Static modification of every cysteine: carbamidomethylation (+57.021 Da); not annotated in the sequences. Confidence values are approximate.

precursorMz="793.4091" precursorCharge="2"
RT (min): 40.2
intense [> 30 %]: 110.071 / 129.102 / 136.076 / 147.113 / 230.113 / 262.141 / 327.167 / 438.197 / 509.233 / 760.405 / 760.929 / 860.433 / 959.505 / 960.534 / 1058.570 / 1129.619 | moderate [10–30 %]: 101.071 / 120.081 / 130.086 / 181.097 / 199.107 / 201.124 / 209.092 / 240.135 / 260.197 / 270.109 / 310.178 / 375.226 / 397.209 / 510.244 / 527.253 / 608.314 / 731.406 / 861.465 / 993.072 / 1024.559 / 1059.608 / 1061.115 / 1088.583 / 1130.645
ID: EPTQAVVEEQVLDK at M+1 (prob. 90%)
Mods: none
Chemical formula: C68H113N17O26
Calculated monoisotopic mass: 1583.8043 Da
Protein: Band 4.1-like protein 2 (EPB41L2, O43491)
Residues: 101-114
Protein's organism: Homo sapiens
Neutral mass: 1584.804 Da (M+1 peak)
Order taken from the database: E1-Q4, E9-V11
Interpreted peaks:
ion	m/z
y1	147.113
y8	959.505
b5-H2O	509.233
y1-H2O	129.102
y7	860.433
y9	1058.570
b4-H2O	438.197
y10	1129.619
y2	262.141
internal PTQ	327.167
internal TQ	230.113
imm Q	101.071
b6-H2O	608.314
y1-NH3	130.086
b5	527.253
b2-H2O	209.092
y3	375.226
a2	199.107
y6	731.406

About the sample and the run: Species: Homo sapiens. Enzyme used for proteolysis: trypsin. The data were collected using HCD fragmentation.